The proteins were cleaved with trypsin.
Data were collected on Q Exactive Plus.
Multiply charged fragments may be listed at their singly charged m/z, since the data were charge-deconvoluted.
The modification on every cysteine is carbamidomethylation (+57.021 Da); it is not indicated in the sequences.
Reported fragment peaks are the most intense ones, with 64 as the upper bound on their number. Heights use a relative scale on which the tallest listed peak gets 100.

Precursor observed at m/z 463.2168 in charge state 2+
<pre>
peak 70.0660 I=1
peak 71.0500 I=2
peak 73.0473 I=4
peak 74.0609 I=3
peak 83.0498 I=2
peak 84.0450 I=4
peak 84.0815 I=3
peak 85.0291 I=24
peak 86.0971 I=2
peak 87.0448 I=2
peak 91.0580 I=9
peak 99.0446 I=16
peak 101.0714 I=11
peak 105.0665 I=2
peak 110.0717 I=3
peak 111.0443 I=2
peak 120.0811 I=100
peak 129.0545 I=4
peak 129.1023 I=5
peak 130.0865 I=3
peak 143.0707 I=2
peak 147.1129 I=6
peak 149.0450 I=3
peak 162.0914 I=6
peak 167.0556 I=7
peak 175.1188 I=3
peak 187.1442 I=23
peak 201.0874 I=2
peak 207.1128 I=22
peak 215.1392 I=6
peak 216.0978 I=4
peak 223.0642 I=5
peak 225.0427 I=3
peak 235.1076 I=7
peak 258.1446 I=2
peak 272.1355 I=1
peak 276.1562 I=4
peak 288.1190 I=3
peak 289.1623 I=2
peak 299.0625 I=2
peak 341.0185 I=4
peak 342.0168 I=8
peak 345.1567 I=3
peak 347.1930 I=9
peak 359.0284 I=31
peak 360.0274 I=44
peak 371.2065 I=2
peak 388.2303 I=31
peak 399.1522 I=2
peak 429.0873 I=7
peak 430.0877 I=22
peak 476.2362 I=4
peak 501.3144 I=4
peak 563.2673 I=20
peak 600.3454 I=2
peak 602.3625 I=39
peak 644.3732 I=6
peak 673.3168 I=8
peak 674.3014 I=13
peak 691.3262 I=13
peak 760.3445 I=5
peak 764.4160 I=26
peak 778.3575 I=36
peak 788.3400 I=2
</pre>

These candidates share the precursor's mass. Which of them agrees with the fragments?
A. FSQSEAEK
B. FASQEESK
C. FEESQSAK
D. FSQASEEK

A. Matching b and y ions: 8 for A, 2 for B, 2 for C and 6 for D.

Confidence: 0.99
Annotated peaks:
84.0450	immonium E-H2O
84.0815	immonium K-NH3
101.0714	immonium Q
120.0811	immonium F
129.1023	y1-H2O
130.0865	y1-NH3
147.1129	y1
207.1128	a2
235.1076	b2
258.1446	y2-H2O
276.1562	y2
288.1190	internal SEA
345.1567	b3-H2O
347.1930	y3
476.2362	y4
563.2673	y5
673.3168	y6-H2O
674.3014	y6-NH3
691.3262	y6
760.3445	y7-H2O
778.3575	y7